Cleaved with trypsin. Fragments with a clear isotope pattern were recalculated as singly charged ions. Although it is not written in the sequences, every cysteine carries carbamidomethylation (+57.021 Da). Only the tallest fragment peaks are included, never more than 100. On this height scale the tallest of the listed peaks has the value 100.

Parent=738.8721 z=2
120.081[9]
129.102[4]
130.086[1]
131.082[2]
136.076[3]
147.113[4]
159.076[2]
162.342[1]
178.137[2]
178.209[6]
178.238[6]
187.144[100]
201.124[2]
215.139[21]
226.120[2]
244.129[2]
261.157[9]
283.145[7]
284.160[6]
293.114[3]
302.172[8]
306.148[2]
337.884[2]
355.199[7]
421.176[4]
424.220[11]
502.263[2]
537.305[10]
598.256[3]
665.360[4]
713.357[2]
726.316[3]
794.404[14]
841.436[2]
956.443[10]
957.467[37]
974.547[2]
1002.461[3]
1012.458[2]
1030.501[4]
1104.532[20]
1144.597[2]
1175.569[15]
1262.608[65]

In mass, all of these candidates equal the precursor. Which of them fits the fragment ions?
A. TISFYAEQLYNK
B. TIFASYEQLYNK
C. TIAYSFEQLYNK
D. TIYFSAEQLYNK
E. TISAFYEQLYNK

E, which is TISAFYEQLYNK. The matched b and y ions number 10 for A, 9 for B, 8 for C, 8 for D and 12 for E.

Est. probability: 99%
Interpreted peaks:
  120.081 F immonium
  129.102 y1-H2O
  130.086 y1-NH3
  131.082 SA-CO internal
  136.076 Y immonium
  147.113 y1
  159.076 SA internal
  187.144 a2
  201.124 IS internal
  215.139 b2
  244.129 y2-NH3
  261.157 y2
  284.160 b3-H2O
  293.114 YE internal
  302.172 b3
  355.199 b4-H2O
  424.220 y3
  502.263 b5-H2O
  537.305 y4
  665.360 y5
  794.404 y6
  957.467 y7
  1104.532 y8
  1175.569 y9
  1262.608 y10